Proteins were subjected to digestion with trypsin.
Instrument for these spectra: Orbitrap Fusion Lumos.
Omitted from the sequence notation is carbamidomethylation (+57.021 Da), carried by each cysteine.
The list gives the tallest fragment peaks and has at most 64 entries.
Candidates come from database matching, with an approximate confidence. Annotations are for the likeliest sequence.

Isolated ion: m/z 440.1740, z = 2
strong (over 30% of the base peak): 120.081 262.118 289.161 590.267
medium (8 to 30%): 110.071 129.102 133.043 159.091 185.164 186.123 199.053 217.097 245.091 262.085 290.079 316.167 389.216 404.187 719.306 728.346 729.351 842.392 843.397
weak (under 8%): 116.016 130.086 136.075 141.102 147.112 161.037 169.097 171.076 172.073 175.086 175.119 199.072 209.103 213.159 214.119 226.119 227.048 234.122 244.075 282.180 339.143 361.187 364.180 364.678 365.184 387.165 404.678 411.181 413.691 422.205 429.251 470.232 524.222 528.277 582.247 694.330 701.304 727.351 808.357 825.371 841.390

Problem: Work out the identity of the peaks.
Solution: y1 (175.12), y3 (289.16), y4 (404.19), y5 (590.27), y6 (719.31), b2 (290.08), y4-NH3 (387.17), y6-H2O (701.30), a1 (133.04), a2 (262.09), Imm-W (159.09)

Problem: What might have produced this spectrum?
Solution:
- CEWDGGR - 99%

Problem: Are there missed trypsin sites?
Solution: Zero missed sites.

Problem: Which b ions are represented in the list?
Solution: b2.

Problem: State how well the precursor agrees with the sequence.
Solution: The calculated value is m/z 440.1743, and the resulting error is -0.7 ppm.

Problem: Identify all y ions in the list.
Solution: y1, y3, y4, y5 and y6.